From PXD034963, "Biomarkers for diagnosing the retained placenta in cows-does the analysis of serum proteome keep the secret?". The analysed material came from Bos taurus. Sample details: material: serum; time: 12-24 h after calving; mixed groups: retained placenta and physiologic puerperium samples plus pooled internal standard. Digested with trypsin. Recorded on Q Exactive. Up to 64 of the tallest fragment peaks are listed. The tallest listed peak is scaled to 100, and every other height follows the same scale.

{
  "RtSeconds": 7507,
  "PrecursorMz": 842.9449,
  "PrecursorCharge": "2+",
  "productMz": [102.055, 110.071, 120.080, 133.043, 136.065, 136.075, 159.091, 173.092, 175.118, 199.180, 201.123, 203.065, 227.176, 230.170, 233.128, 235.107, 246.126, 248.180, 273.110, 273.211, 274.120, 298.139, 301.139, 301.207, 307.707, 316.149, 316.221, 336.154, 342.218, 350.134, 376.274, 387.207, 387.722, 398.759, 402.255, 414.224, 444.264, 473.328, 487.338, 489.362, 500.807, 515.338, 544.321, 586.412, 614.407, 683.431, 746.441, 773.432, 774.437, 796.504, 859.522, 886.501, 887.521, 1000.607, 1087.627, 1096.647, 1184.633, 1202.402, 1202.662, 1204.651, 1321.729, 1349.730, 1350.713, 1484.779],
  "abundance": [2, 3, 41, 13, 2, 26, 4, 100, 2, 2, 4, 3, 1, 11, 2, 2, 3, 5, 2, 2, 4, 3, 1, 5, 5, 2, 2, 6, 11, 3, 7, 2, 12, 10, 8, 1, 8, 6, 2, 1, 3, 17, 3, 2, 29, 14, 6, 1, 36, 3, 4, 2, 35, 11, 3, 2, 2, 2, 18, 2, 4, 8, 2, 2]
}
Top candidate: [TMT6plex]-ATLVC[Carbamidomethyl]LISDFYPG, probability 0.99
Mods: a TMT 6/10/11-plex tag on the N-terminus and carbamidomethylation on C5 | Molecular formula: C75[13C]4H122N15[15N]O22S | Calculated mass: 1683.8745 Da | Mass error: +0.5 ppm | Bonds covered: 11 of 12 | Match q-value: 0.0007 | Precursor neutral mass: 1683.875 Da | Specificity: one end was not made by the enzyme
Fragment ions:
  173.092 y(2)
  120.080 Imm-F
  774.437 b(5)
  887.521 b(6)
  614.407 b(4)
  136.075 Imm-Y
  1202.662 b(9)
  515.338 b(3)
  133.043 Imm-C(cam)
  1000.607 b(7)
  230.170 whole tag
  402.255 b(2)
  1349.730 b(10)
  336.154 y(3)
  746.441 a(5)
  301.207 b(1)
  274.120 int(C[Carbamidomethyl]L)
  859.522 a(6)
  1321.729 a(10)
  201.123 int(IS)
  350.134 int(SDF)
  298.139 int(ISD-H2O)
  1087.627 b(8)
  203.065 int(SD)
  246.126 int(C[Carbamidomethyl]L-CO)
  199.180 int(LI-CO)
  273.211 a(1)
  316.149 int(ISD)
  586.412 a(4)
  487.338 a(3)
  387.207 int(C[Carbamidomethyl]LI)
  227.176 int(LI)